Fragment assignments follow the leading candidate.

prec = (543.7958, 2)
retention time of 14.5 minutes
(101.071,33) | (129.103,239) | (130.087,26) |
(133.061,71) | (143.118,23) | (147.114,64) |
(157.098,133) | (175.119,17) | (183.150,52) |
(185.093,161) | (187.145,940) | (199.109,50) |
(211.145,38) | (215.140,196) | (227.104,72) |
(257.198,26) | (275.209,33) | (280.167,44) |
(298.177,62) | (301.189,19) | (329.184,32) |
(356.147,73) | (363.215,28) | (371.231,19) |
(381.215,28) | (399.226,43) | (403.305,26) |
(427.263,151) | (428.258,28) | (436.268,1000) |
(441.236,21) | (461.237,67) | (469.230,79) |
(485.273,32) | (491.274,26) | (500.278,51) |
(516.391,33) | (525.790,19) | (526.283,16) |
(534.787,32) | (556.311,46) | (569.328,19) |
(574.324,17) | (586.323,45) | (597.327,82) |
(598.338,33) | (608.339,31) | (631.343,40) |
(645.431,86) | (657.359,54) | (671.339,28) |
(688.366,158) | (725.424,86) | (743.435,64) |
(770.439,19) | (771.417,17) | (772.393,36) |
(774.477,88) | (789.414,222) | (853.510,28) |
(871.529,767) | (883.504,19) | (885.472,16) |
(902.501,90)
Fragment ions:
y1 +N 133.061
y4 +KEA 461.237
y5 +I 574.324
y6 +G 631.343
y7 +G 688.366
y8 +T 789.414
y9 +L 902.501
y10(2+) +P 500.278
b2 +SP 185.093
b3 +L 298.177
b4 +T 399.226
y5-18 556.311
y7-17 671.339
y8-17 772.393
y9-17 885.472
y10-18(2+) 491.274
b3-18 280.167
b4-18 381.215
b7-18 608.339
a2 157.098
a4 371.231
precursor-18(2+) 534.787
int KEA 329.184
Best match: SPLTGGIKEAN (0.99)
Modified residues: none; Cleavages seen: 8 of 10; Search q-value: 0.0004; Termini: one end was not made by the enzyme; Order not fixed by the main ion series: K8-A10

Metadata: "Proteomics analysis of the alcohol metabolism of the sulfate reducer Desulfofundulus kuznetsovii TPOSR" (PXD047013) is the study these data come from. Species: Desulfofundulus sp. TPOSR. Sample details: strain: TPOSR (DSM 110707); genome: GCF_011393055.1; material: cells; time: mid-exponential phase. Protease: trypsin. Acquisition: HCD on Orbitrap Exploris 480.